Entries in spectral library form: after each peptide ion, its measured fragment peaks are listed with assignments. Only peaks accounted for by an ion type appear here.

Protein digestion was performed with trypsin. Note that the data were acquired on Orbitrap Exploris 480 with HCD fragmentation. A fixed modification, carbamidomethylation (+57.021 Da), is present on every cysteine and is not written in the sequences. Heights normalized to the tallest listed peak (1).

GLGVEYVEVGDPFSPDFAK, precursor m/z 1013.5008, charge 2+
(120.081,0.140) [imm. F]
(129.102,0.159) [y1-H2O]
(136.076,0.082) [imm. Y]
(143.118,0.062) [a2]
(147.113,0.063) [y1]
(157.097,0.047) [internal-GV]
(171.113,0.061) [b2]
(201.123,0.030) [y2-NH3]
(213.086,0.032) [internal-DP]
(219.115,0.043) [internal-FA]
(228.134,0.117) [b3]
(286.139,0.062) [internal-GVE]
(299.208,0.084) [a4]
(327.202,0.036) [b4]
(392.182,0.062) [internal-VEY]
(428.252,0.068) [a5]
(431.198,0.047) [internal-PDFA]
(438.232,0.051) [b5-H2O]
(449.206,0.057) [internal-GVEY]
(456.247,0.057) [b5]
(503.239,0.027) [y9-H2O 2+]
(560.278,0.027) [y5-NH3]
(577.309,0.134) [y5]
(601.296,0.031) [b6-H2O]
(619.310,0.074) [b6]
(664.345,0.053) [y6]
(718.372,0.031) [b7]
(829.408,0.034) [b8-H2O]
(847.420,0.042) [b8]
(891.441,0.047) [y8-NH3]
(908.462,1.000) [y8]
(985.483,0.040) [b10-H2O]
(1023.487,0.064) [y9]
(1080.511,0.365) [y10]
(1179.578,0.207) [y11]
(1290.618,0.040) [y12-H2O]
(1308.621,0.338) [y12]
(1407.695,0.193) [y13]
(1570.755,0.157) [y14]
(1699.794,0.106) [y15]
Assignment confidence: 90%

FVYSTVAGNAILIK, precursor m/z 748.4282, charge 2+
(120.081,0.882) [imm. F]
(129.102,0.094) [y1-H2O]
(130.087,0.077) [y1-NH3]
(136.076,0.532) [imm. Y]
(147.112,0.150) [y1]
(173.128,0.089) [internal-TV-CO]
(183.113,0.037) [internal-TV-H2O]
(199.179,0.037) [internal-IL-CO]
(201.124,0.050) [internal-TV]
(219.149,1.000) [a2]
(223.108,0.070) [internal-YS-CO]
(227.176,0.044) [internal-IL]
(228.135,0.038) [internal-VAG]
(233.092,0.052) [internal-YS-H2O]
(235.144,0.025) [internal-VY-CO]
(243.109,0.070) [internal-AGN]
(247.144,0.580) [b2]
(251.103,0.072) [internal-YS]
(260.195,0.097) [y2]
(263.139,0.031) [internal-VY]
(314.146,0.095) [internal-AGNA]
(356.194,0.070) [internal-GNAI]
(373.281,0.169) [y3]
(410.207,0.135) [b3]
(479.230,0.034) [b4-H2O]
(486.363,0.087) [y4]
(497.234,0.026) [b4]
(557.404,0.054) [y5]
(580.277,0.045) [b5-H2O]
(671.444,0.035) [y6]
(679.345,0.058) [b6-H2O]
(728.467,0.266) [y7]
(799.503,0.431) [y8]
(898.577,0.184) [y9]
(999.617,0.135) [y10]
(1086.645,0.197) [y11]
(1249.721,0.179) [y12]
Assignment confidence: 99%

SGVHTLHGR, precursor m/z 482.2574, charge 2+
(145.061,0.059) [b2]
(157.109,0.018) [y1-H2O]
(158.093,0.032) [y1-NH3]
(175.119,0.240) [y1]
(195.089,0.030) [internal-HG]
(209.140,0.022) [internal-VH-CO]
(215.114,0.015) [y2-NH3]
(221.104,0.023) [internal-HT-H2O]
(226.119,0.034) [b3-H2O]
(232.140,0.182) [y2]
(237.135,0.071) [internal-VH]
(239.114,0.127) [internal-HT]
(244.130,0.038) [b3]
(251.150,0.103) [internal-LH]
(308.173,0.022) [internal-LHG]
(351.693,0.642) [y6-H2O 2+]
(353.193,0.174) [a4]
(360.699,0.696) [y6 2+]
(363.178,0.021) [b4-H2O]
(369.200,0.256) [y3]
(381.188,0.200) [b4]
(401.228,0.065) [y7-H2O 2+]
(410.233,0.074) [y7 2+]
(429.739,0.036) [y8-H2O 2+]
(430.228,0.024) [y8-NH3 2+]
(438.742,0.075) [y8 2+]
(464.221,0.077) [b5-H2O]
(465.258,0.097) [y4-NH3]
(473.255,0.324) [p-H2O 2+]
(565.319,0.065) [y5-H2O]
(566.307,0.062) [y5-NH3]
(577.307,0.058) [b6-H2O]
(583.331,1.000) [y5]
(595.319,0.024) [b6]
(702.378,0.094) [y6-H2O]
(703.359,0.097) [y6-NH3]
(720.390,0.502) [y6]
(732.382,0.027) [b7]
(819.460,0.027) [y7]
Assignment confidence: 99%